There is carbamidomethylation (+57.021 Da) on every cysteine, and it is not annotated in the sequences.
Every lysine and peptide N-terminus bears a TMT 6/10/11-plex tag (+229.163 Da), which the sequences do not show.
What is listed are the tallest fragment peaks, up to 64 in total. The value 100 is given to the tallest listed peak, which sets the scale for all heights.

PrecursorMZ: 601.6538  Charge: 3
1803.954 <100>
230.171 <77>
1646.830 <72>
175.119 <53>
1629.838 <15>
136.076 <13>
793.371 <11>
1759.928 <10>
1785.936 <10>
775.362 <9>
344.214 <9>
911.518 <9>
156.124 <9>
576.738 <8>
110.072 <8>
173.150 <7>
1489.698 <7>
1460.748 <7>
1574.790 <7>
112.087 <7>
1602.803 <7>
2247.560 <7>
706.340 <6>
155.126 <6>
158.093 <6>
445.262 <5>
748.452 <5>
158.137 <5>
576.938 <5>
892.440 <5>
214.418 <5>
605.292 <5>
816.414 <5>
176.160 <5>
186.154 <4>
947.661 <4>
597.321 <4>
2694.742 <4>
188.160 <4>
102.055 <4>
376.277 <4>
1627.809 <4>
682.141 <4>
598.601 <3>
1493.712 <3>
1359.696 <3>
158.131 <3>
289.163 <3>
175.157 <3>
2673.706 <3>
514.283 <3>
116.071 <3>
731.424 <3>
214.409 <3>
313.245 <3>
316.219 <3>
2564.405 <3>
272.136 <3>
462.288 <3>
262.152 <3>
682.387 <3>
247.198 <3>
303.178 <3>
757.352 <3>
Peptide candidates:
  NTCTSVYTKDR (confidence 99%)
Mods: only the fixed ones
Elemental formula: C70[13C]8H129N19[15N]2O25S
Share of listed intensity explained: 37%
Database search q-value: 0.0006
Protein match: DNA-dependent protein kinase catalytic subunit (PRKDC, P78527)
Observed mass: 1801.940 Da
Residues the ladder does not order: T8-D10
Fragment matches:
112.087 imm. R-NH3
136.076 imm. Y
158.093 y1-NH3
175.119 y1
230.171 intact tag
272.136 y2-H2O
316.219 a1
344.214 b1
445.262 b2
605.292 b3
706.340 b4
731.424 y4-NH3
748.452 y4
775.362 b5-H2O
793.371 b5
892.440 b6
911.518 y5

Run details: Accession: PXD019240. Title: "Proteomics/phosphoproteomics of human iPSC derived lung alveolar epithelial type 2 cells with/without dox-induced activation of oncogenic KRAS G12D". The sample was prepared from Homo sapiens. Recorded for this sample: strain: iPSC line with NKX2-1 GFP and SFTPC tdTomato reporters; material: iPSC-derived alveolar epithelial type 2 cells; genotype: doxycycline-inducible KRAS G12D in AAVS1; extract: whole proteome; tmt mix: doxycycline vs vehicle. Proteins were cut into peptides with trypsin. Which instrument? Q Exactive HF-X. Note that fragments of known charge are reported as if singly charged.